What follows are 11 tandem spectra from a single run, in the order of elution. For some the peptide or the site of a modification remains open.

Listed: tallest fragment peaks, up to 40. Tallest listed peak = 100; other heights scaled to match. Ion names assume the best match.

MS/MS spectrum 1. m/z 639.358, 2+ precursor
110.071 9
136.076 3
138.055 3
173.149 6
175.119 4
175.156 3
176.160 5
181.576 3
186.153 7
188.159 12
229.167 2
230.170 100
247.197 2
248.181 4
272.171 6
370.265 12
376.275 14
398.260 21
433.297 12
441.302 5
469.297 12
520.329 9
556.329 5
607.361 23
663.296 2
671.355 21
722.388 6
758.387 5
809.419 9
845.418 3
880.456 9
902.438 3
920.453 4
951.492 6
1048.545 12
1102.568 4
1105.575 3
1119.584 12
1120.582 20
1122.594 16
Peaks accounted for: 230.17: intact tag, 370.27: a2, 376.28: y1, 398.26: b2, 433.30: y2, 441.30: a3, 469.30: b3, 520.33: y3, 556.33: b4, 607.36: y4, 671.36: b5, 722.39: y5, 758.39: b6, 809.42: y6, 845.42: b7, 880.46: y7, 902.44: b8, 951.49: y8
Shortlist: {"(+229.16)-PAASDSSGK(+229.16)": "confident"}

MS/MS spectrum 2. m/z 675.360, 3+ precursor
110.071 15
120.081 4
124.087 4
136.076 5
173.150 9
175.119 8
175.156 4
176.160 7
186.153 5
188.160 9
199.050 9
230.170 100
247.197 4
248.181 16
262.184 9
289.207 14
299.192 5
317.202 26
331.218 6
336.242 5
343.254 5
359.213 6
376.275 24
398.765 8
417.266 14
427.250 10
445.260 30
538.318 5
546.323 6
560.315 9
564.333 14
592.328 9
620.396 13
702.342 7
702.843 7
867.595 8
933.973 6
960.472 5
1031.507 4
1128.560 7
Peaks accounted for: 120.08: imm F, 230.17: intact tag, 331.22: a1, 359.21: b1, 376.28: y1, 620.40: y3, 702.34: b10²⁺, 702.84: b10²⁺ isotope
Shortlist: {"(+229.16)-ELQEQMSRGDPFK(+229.16) isolated at M+1": "tentative"}

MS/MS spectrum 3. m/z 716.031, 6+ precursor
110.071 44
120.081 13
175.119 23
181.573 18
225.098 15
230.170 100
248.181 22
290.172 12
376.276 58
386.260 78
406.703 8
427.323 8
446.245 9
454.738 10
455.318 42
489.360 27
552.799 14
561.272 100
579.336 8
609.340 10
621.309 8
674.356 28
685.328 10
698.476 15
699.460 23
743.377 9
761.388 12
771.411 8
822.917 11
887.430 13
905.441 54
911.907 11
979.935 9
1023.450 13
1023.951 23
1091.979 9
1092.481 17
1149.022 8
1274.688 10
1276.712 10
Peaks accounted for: 110.07: imm H, 120.08: imm F, 175.12: y1, 230.17: intact tag, 290.17: y4²⁺, 446.25: b2, 561.27: b3, 579.34: y4, 674.36: b4, 685.33: y12²⁺, 743.38: b5-H2O, 761.39: b5, 887.43: b7-H2O, 905.44: b7, 979.94: y17²⁺, 1023.45: y18²⁺, 1023.95: y18²⁺ isotope, 1091.98: y19²⁺, 1092.48: y19²⁺ isotope
Shortlist: {"(+229.16)-SEDLSSGVPK(+229.16)PPAASILHSHSYSDEFGPSGTDFTRR isolated at M+1": "fairly confident"}

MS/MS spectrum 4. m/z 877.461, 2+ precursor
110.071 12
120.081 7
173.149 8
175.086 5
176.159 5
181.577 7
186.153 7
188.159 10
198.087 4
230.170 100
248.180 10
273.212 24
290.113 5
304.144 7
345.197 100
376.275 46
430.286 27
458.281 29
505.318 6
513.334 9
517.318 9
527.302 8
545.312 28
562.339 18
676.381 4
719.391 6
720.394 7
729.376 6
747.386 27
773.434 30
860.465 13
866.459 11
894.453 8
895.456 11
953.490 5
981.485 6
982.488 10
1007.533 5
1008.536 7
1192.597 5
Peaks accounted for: 120.08: imm F, 230.17: intact tag, 290.11: internal SW(+15.99), 345.20: b1, 376.28: y1, 430.29: a2, 458.28: b2, 505.32: y2, 517.32: a3, 527.30: b3-H2O, 545.31: b3, 562.34: y3, 676.38: y4, 719.39: a4, 729.38: b4-H2O, 747.39: b4, 773.43: y5, 860.47: y6, 866.46: a5, 894.45: b5, 953.49: a6, 981.49: b6, 1007.53: y7
Shortlist: {"(+229.16)-DISW(+15.99)FSPNGEK(+229.16)": "leaning"}

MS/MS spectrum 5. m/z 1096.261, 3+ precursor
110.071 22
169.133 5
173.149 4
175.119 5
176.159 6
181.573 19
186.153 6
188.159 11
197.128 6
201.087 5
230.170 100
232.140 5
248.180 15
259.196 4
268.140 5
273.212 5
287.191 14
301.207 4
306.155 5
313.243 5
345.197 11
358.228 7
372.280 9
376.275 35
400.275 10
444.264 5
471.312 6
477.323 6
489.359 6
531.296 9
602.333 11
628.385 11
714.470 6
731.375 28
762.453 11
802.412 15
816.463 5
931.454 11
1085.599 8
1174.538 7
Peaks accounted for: 230.17: intact tag, 259.20: a1, 287.19: b1, 372.28: a2, 376.28: y1, 400.28: b2, 489.36: y2, 628.39: b4, 714.47: y5, 816.46: b6
Shortlist: {"(+229.16)-GIIDSTVSEQRQVVAVTGDGTNDGPALK(+229.16) isolated at M+1": "fairly confident"}

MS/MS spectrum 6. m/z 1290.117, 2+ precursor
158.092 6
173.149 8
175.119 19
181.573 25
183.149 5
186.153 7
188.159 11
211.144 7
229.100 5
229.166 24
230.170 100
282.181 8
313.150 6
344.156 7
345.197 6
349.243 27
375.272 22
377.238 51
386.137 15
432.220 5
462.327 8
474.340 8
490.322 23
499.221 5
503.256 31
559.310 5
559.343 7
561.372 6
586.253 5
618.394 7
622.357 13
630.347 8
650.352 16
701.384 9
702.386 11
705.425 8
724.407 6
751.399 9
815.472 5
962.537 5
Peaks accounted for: 158.09: y1-NH3, 175.12: y1, 230.17: intact tag, 282.18: internal PLA, 313.15: internal PSGA, 344.16: y3-NH3, 349.24: a1, 377.24: b1, 432.22: y4, 462.33: a2, 490.32: b2, 503.26: y5, 622.36: a3, 650.35: b3, 751.40: b4
Shortlist: {"(+229.16)-FLC(+57.02)TPLAAAC(+57.02)PSGAEQGDAAGER isolated at M+1": "fairly confident"}

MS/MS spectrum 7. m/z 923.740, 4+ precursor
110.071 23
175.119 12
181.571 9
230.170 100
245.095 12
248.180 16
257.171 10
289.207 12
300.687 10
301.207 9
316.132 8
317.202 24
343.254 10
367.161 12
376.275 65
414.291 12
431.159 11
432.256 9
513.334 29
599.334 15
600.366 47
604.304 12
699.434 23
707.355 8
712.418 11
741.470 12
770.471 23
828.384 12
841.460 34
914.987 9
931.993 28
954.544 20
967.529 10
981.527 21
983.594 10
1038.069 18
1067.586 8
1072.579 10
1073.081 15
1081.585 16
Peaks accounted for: 110.07: imm H, 230.17: intact tag, 245.10: internal PM(+15.99), 257.17: y2²⁺, 289.21: a1, 300.69: y3²⁺, 316.13: internal PM(+15.99)A, 317.20: b1, 376.28: y1, 431.16: internal PM(+15.99)AD, 513.33: y2, 599.33: b4, 600.37: y3, 699.43: y4, 712.42: b5, 770.47: y5, 841.46: b6, 914.99: y15²⁺, 931.99: b15²⁺, 954.54: b7, 981.53: b16²⁺, 1038.07: b17²⁺, 1072.58: b18-H2O²⁺, 1073.08: b18-NH3²⁺, 1081.59: b18²⁺
Shortlist: {"(+229.16)-SPQGLELPLPNRDSEVLSPM(+15.99)ADESLAVSHK(+229.16) isolated at M+1": "fairly confident"}

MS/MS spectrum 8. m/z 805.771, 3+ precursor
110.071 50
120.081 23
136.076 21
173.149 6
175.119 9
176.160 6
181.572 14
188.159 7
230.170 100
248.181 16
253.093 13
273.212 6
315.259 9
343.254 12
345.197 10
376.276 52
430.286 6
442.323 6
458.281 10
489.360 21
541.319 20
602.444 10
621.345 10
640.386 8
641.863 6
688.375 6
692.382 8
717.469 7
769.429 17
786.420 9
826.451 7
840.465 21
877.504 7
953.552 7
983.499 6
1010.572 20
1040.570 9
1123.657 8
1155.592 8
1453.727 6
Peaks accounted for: 110.07: imm H, 136.08: imm Y, 230.17: intact tag, 253.09: internal HD, 376.28: y1, 489.36: y2, 541.32: b3, 602.44: y3, 640.39: b4, 688.38: b11²⁺, 717.47: y4, 769.43: b5, 840.47: b6, 877.50: y5, 953.55: b7, 1010.57: b8, 1040.57: y6, 1123.66: b9, 1155.59: y7
Shortlist: {"(+229.16)-PVDVEALGLHDYC(+57.02)DIIK(+229.16)": "confident"}

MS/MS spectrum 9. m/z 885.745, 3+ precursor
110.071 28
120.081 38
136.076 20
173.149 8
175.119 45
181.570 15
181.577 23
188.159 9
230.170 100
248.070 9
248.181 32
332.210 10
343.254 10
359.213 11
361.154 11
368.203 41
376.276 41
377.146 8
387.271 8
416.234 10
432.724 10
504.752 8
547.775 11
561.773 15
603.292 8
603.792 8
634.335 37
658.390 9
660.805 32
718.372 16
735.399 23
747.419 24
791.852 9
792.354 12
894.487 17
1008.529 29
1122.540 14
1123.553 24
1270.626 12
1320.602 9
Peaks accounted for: 120.08: imm F, 136.08: imm Y, 175.12: y1, 230.17: intact tag, 248.07: internal SC(+57.02), 361.15: internal ISC(+57.02), 368.20: b4²⁺, 377.15: internal FDN, 387.27: y3, 432.72: b5²⁺, 504.75: b7²⁺, 561.77: b8²⁺, 634.34: y5, 718.37: b4-NH3, 735.40: b4, 747.42: y6, 894.49: y7, 1008.53: y8, 1122.54: b8, 1123.55: y9, 1270.63: y10, 1320.60: b10-CH4SO
Shortlist: {"(+229.16)-RYADESGNM(+15.99)DFDNFISC(+57.02)LVR isolated at M+1": "confident"}

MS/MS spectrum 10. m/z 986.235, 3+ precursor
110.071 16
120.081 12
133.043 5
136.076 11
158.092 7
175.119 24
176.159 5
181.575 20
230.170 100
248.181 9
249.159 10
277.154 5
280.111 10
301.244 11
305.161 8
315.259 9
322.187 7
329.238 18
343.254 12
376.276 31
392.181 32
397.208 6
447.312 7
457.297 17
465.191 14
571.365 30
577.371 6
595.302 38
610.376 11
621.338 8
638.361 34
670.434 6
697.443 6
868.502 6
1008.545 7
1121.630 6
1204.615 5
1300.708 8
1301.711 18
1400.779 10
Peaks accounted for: 158.09: y1-NH3, 175.12: y1, 230.17: intact tag, 301.24: a1, 329.24: b1, 457.30: b2, 577.37: b6²⁺, 621.34: y6-NH3, 638.36: y6, 697.44: internal PELK(+229.16), 868.50: b11²⁺, 1008.55: y10, 1121.63: y11
Shortlist: {"(+229.16)-VQPELK(+229.16)PLENEVLGALEPPTAPR isolated at M+1": "fairly confident"}

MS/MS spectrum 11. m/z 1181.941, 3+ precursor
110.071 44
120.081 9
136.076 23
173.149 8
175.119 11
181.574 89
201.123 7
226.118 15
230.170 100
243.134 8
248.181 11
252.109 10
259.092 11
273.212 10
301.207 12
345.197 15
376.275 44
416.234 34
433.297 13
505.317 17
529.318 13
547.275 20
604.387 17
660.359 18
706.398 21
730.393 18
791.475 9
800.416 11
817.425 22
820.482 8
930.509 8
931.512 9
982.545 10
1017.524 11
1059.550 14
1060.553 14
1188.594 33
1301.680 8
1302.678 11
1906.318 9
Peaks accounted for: 110.07: imm H, 136.08: imm Y, 201.12: internal LS, 230.17: intact tag, 243.13: internal LE, 252.11: internal HN, 259.09: internal EE, 273.21: a1, 301.21: b1, 376.28: y1, 416.23: b2, 505.32: y2, 529.32: b3, 604.39: y3, 730.39: b5, 817.43: b6, 930.51: b7, 931.51: b7 isotope, 1059.55: b8, 1060.55: b8 isotope, 1188.59: b9, 1301.68: b10, 1302.68: b10 isotope
Shortlist: {"(+229.16)-ADLSNSLEEIYVHNM(+15.99)GESILYQWVEK(+229.16) isolated at M+2": "tentative", "(+229.16)-ADLSNSLEEIYVHNMGESILYQW(+15.99)VEK(+229.16) isolated at M+2": "doubtful"}

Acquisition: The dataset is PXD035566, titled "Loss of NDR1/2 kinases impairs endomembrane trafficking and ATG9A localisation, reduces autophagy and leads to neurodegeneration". The sample was prepared from Mus musculus. Recorded for this sample: strain: C57BL/6J background; material: hippocampus; time: postnatal day 20; extract: total proteome (phospho-enrichment flow-through), high-pH reversed-phase fraction; tmt mix: 5 control and 5 Ndr1/2 double knockout hippocampi; fraction: high-pH fraction 4. Protease for the digest: trypsin. Spectra were acquired by HCD fragmentation; the instrument was Orbitrap Eclipse.